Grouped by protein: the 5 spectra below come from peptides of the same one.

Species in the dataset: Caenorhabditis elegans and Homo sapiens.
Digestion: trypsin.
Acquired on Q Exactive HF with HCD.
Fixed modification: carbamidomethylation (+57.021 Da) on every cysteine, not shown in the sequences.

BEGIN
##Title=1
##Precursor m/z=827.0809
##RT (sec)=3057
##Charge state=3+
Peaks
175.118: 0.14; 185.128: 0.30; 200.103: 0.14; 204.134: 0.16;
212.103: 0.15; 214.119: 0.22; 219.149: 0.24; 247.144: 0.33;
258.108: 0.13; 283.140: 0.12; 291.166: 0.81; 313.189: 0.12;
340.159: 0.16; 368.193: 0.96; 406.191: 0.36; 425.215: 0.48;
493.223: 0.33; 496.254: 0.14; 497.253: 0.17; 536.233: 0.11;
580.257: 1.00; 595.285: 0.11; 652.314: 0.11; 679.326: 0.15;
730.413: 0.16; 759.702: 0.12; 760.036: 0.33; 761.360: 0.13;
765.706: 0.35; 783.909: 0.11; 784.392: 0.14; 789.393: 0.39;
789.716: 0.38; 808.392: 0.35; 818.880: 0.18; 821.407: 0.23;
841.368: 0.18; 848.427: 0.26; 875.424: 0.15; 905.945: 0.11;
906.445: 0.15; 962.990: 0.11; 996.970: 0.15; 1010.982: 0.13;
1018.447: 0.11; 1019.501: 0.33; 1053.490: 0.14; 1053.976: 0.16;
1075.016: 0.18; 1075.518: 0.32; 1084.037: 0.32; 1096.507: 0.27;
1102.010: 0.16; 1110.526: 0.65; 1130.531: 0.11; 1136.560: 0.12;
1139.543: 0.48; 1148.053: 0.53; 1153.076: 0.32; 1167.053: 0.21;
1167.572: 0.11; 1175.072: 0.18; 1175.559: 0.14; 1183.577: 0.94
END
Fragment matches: {"1183.58": "y20^2", "1110.53": "b19^2", "1148.05": "y19^2", "1139.54": "y19-NH3^2", "789.39": "y20^3", "765.71": "y19^3", "1019.50": "y17^2", "1084.04": "y18^2", "1075.52": "y18-NH3^2", "185.13": "b2", "848.43": "y14^2", "821.41": "precursor-NH3^3", "1167.05": "b20^2", "1075.02": "y18-H2O^2", "1175.07": "y20-NH3^2", "730.41": "y6", "1102.01": "b19-NH3^2", "875.42": "b15^2", "906.45": "y15^2 iso1", "1053.49": "b18^2", "784.39": "b7", "1010.98": "y17-NH3^2", "313.19": "b3", "905.95": "y15^2", "783.91": "y13^2"}
Possible identities:
#1 IAQENIDESGRQRHDLENNLK 99%

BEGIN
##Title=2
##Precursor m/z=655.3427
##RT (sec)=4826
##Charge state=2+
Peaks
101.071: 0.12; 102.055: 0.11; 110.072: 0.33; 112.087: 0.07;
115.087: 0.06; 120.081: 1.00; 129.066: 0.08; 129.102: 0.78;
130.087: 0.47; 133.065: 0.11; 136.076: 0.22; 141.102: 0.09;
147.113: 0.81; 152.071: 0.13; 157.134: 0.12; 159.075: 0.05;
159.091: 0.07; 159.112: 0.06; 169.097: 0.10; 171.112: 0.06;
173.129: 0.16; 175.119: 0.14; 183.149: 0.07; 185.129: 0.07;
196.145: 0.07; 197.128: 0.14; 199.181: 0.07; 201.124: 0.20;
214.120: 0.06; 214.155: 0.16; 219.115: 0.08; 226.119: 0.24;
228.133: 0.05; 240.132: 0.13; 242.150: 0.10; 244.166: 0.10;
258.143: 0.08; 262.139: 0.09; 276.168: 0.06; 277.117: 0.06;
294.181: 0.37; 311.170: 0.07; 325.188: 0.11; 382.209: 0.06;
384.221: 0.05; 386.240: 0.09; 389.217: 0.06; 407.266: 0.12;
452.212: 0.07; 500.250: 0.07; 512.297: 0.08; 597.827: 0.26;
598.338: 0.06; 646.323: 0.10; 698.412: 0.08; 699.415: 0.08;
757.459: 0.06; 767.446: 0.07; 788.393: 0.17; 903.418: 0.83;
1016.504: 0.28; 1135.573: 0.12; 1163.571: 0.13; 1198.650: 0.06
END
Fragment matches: {"120.08": "F immonium", "903.42": "b8", "147.11": "y1", "129.10": "y1-H2O", "130.09": "y1-NH3", "294.18": "y2", "1016.50": "b9", "597.83": "y10^2", "201.12": "a2", "788.39": "b7", "1163.57": "b10", "1135.57": "a10", "407.27": "y3", "452.21": "b8^2", "112.09": "R-NH3 immonium"}
Possible identities:
#1 DLRNTSTDLFK 98%

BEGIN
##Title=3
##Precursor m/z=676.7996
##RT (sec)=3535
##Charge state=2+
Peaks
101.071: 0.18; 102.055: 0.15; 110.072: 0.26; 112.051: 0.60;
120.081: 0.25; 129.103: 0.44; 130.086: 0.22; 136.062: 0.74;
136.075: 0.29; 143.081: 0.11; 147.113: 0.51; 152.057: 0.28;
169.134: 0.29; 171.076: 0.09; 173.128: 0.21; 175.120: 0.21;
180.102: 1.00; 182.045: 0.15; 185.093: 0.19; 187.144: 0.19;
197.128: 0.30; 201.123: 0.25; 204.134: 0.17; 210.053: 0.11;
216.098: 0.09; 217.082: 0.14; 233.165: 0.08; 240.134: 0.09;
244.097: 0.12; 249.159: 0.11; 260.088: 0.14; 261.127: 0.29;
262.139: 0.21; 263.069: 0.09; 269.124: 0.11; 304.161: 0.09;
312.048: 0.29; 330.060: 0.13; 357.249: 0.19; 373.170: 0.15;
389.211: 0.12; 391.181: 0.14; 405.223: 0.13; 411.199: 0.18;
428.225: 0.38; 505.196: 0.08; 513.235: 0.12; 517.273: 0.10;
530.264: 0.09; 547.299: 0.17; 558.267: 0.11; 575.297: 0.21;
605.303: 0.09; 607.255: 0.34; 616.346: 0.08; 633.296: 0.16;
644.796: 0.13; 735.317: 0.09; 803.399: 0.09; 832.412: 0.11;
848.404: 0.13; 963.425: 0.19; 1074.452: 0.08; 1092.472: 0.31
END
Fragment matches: {"147.11": "y1", "129.10": "y1-H2O", "607.26": "y5", "1092.47": "y9", "197.13": "b2-CH4SO", "261.13": "b2", "130.09": "y1-NH3", "262.14": "y2", "963.43": "y8", "101.07": "Q immonium", "373.17": "y3-H2O", "102.06": "E immonium", "391.18": "y3", "644.80": "precursor-CH4SO^2", "848.40": "y7", "735.32": "y6", "505.20": "b4", "1074.45": "y9-H2O"}
Possible identities:
#1 LM[Oxidation]EDLQSEEDK 99%

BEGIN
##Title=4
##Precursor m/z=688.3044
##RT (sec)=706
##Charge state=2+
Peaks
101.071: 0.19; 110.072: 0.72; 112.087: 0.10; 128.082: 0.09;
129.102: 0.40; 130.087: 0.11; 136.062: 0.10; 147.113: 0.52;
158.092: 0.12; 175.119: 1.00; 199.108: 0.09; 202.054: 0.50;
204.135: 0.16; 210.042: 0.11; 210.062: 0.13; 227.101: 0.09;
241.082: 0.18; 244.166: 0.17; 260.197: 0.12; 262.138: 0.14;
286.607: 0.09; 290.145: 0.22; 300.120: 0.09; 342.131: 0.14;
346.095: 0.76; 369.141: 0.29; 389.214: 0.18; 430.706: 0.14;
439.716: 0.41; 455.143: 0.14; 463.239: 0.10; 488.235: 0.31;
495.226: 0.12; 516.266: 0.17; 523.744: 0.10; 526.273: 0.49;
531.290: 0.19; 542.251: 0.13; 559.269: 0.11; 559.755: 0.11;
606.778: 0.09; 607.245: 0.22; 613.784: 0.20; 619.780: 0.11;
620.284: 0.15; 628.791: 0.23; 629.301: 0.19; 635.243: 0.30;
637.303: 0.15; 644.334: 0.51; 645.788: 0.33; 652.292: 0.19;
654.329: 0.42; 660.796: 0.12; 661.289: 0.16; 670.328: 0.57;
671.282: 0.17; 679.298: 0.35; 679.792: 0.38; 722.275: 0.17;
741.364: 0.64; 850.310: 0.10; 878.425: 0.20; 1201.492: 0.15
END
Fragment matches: {"175.12": "y1", "110.07": "H immonium", "741.36": "y6", "526.27": "y4", "654.33": "y5", "439.72": "y7^2", "679.79": "precursor-NH3^2", "679.30": "precursor-H2O^2", "635.24": "b5", "369.14": "b3", "290.15": "y2", "607.25": "a5", "878.43": "y7", "101.07": "Q immonium", "241.08": "b2", "389.21": "y3", "722.28": "b6", "637.30": "y5-NH3", "1201.49": "b10", "430.71": "y7-H2O^2", "495.23": "y8-H2O^2", "158.09": "y1-NH3", "559.76": "y9-NH3^2", "112.09": "R-NH3 immonium"}
Possible identities:
#1 [Gln->pyro-Glu]-QEQEHSQHVDR 99%

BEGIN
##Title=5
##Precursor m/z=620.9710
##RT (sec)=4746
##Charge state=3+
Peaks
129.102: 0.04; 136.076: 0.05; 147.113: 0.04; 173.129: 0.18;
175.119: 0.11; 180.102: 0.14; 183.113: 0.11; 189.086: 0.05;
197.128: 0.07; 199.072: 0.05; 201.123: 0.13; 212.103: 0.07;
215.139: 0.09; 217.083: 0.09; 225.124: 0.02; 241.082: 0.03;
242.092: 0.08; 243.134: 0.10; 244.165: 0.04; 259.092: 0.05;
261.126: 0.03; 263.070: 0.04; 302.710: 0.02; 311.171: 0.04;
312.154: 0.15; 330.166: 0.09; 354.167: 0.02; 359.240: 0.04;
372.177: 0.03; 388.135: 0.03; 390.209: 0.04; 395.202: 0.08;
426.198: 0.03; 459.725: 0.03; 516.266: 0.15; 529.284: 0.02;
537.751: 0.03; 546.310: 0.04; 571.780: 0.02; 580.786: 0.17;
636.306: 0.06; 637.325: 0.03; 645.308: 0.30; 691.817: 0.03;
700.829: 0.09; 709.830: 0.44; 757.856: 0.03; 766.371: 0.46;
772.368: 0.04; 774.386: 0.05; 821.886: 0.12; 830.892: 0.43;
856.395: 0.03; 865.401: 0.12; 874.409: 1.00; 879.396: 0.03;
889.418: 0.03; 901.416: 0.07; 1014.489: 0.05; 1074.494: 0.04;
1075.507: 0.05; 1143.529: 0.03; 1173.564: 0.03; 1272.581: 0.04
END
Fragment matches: {"874.41": "y14^2", "766.37": "y12^2", "709.83": "y11^2", "830.89": "y13^2", "645.31": "y10^2", "173.13": "a2", "580.79": "y9^2", "312.15": "b3-H2O", "516.27": "y8^2", "201.12": "b2", "821.89": "y13-H2O^2", "865.40": "y14-H2O^2", "183.11": "b2-H2O", "175.12": "y1", "243.13": "int. EL", "217.08": "int. SE", "215.14": "int. EL-CO", "330.17": "b3", "700.83": "y11-H2O^2", "395.20": "y6^2", "901.42": "y7-NH3", "636.31": "y10-H2O^2", "199.07": "int. SE-H2O", "1014.49": "y8-NH3", "189.09": "int. SE-CO", "259.09": "int. EE", "772.37": "y6-NH3", "546.31": "y4", "390.21": "y3", "1272.58": "y10-NH3", "388.14": "int. EEE", "459.73": "y7^2", "1143.53": "y9-NH3", "241.08": "int. EE-H2O", "372.18": "int. ELE", "757.86": "y12-NH3^2", "571.78": "y9-H2O^2", "225.12": "int. EL-H2O", "354.17": "int. ELE-H2O", "529.28": "y4-NH3"}
Possible identities:
#1 ISELEEELENERQSR 99%

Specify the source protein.
Myosin-4 (unc-54, P02566, Caenorhabditis elegans).